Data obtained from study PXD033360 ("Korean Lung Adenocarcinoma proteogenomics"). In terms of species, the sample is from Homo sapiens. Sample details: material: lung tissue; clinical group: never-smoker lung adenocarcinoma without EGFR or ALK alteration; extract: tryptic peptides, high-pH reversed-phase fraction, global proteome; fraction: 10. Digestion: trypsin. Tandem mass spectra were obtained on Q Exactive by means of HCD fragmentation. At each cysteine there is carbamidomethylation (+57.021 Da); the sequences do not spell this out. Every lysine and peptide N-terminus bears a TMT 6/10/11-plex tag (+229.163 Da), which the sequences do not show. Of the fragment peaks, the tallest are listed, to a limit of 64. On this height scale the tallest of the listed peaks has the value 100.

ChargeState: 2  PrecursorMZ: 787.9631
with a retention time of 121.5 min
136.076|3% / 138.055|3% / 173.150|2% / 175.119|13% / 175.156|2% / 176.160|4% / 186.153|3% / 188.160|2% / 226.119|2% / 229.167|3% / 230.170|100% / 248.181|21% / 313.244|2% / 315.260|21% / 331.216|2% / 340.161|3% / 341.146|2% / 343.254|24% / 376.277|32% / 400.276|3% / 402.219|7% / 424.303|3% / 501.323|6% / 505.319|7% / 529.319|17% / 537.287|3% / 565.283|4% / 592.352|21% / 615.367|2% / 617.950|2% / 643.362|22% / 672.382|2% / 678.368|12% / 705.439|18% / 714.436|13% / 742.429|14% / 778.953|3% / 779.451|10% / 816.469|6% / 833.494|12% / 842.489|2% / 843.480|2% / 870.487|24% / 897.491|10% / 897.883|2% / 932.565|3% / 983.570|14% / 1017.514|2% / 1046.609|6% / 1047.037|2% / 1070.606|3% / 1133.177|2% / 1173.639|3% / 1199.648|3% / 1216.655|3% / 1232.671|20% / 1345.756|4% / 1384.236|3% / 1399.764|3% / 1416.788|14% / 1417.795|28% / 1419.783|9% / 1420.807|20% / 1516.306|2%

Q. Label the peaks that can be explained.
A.
ion	m/z
y1 +K	376.277
y2 +E	505.319
y3 +S	592.352
y4 +L	705.439
y5 +Q	833.494
y6 +V	932.565
y7 +N	1046.609
y9 +GE	1232.671
b1 +I	343.254
b2 +G	400.276
b3 +E	529.319
b4 +N	643.362
b5 +V	742.429
b6 +Q	870.487
b7 +L	983.570
b8 +S	1070.606
b9 +E	1199.648
y5-NH3	816.469
a1	315.260
a3	501.323
a4	615.367
a5	714.436
parent-H2O^2	778.953
parent-NH3^2	779.451
cleaved tag	230.170

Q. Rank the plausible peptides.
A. IGENVQLSEK
Confidence: 99%